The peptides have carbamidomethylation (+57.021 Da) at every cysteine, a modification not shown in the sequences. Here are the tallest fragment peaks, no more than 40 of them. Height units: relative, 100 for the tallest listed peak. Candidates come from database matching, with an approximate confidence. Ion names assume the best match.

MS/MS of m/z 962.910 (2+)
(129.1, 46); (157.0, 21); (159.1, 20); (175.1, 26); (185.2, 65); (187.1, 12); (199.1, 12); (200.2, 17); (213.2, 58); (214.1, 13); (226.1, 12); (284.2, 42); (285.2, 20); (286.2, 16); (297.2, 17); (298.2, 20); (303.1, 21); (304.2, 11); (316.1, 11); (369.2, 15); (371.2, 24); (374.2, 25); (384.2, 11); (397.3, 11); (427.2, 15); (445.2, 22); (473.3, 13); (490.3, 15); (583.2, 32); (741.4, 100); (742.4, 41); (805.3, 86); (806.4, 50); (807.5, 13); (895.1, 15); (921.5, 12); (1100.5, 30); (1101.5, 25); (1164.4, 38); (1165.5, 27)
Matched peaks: y2 +ER 304.2, y3 +W 490.3, y6 +PAM[Oxidation] 805.3, y9 +PFD 1164.4, y9++ 583.2, b3 +SSQ 303.1, b4 +A 374.2, b5 +A 445.2, y3-NH3 473.3, b2-H2O 157.0, b5-H2O 427.2, y1 or b2 175.1, immonium W 159.1, y6 13C 806.4, y9 13C 1165.5
Best hit: SSQAASDNPFDPAM[Oxidation]WER
Probability correct: 0.99
PTMs: oxidation on M14
Molecular formula: C81H117N23O30S
Protein match: 1,4-dihydroxy-2-naphthoyl-CoA synthase (menB, A0QRD3)
Position in protein: 2-18
Taxon: Mycolicibacterium smegmatis
Neutral mass: 1923.805 Da

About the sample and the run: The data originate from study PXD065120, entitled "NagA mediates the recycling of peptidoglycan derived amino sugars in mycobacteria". This one is from Mycolicibacterium smegmatis. Sample conditions: material: whole cells; medium: Middlebrook 7H9; time: mid-exponential phase (OD600 0.8); genotype: nagA deletion mutant. The protease used was trypsin. The spectra were recorded on Orbitrap Fusion. MS2 resolution: low (0.5 m/z tolerance).